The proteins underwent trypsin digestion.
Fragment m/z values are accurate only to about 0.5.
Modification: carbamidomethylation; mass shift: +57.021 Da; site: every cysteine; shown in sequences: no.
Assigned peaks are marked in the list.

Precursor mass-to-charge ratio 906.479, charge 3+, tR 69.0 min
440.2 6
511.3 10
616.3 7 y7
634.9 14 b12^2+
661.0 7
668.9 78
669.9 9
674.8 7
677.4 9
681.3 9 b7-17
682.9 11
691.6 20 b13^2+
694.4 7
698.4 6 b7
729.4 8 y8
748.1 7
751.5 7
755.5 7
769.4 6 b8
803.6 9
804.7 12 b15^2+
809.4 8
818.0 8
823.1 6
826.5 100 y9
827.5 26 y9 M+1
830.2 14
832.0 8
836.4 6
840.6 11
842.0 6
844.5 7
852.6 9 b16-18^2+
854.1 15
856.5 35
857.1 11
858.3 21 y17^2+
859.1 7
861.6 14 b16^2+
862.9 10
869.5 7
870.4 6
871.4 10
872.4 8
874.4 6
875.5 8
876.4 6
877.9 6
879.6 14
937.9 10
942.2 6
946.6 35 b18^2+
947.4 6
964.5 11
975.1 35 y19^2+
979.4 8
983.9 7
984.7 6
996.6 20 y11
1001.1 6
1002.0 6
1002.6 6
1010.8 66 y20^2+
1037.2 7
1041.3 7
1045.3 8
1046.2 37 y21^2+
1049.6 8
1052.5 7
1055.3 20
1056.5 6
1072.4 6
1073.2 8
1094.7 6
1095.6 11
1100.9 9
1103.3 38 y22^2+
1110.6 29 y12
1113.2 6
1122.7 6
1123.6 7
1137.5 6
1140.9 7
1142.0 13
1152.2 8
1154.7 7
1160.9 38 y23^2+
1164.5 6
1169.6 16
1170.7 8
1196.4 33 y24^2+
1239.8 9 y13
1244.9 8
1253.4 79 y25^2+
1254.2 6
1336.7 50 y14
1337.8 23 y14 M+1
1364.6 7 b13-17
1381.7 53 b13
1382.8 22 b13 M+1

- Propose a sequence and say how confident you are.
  {"VLNADNAAYAHQLPENVAPLVAELGAG": "90%"}

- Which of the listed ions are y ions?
  y7, y8, y9, y11, y12, y13, y14, y17, y19, y20, y21, y22, y23, y24 and y25.